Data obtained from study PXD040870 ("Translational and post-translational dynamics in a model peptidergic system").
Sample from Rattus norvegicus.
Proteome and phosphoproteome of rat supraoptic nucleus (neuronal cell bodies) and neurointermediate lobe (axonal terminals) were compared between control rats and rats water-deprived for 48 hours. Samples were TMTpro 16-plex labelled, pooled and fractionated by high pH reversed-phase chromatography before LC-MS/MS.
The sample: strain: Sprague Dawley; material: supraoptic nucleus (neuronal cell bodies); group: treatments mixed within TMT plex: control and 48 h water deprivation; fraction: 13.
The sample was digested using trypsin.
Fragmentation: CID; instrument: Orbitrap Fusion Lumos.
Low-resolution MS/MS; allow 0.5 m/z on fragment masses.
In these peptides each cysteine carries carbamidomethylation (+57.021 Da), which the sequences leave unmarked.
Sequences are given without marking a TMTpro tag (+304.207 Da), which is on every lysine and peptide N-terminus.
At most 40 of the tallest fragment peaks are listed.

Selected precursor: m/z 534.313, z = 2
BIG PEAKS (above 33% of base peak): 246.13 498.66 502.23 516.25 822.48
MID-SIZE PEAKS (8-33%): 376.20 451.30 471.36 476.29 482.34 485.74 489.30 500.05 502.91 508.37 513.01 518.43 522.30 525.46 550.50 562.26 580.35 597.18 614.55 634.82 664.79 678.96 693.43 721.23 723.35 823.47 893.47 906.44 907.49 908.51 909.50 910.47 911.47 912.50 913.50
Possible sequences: {"ALGFEAR": "firm"}
Mods: only the fixed ones
Theoretical neutral mass: 1066.6096 Da
Explained intensity: 37%
Neutral mass: 1066.611 Da
Fragment ions: 246.13 -> y2+, 376.20 -> b1+, 471.36 -> b2-H2O+, 489.30 -> b2+, 518.43 -> a3+, 522.30 -> y4+, 525.46 -> p-H2O++, 562.26 -> y5-NH3+, 693.43 -> b4+, 822.48 -> b5+, 823.47 -> b5+ isotope, 893.47 -> b6+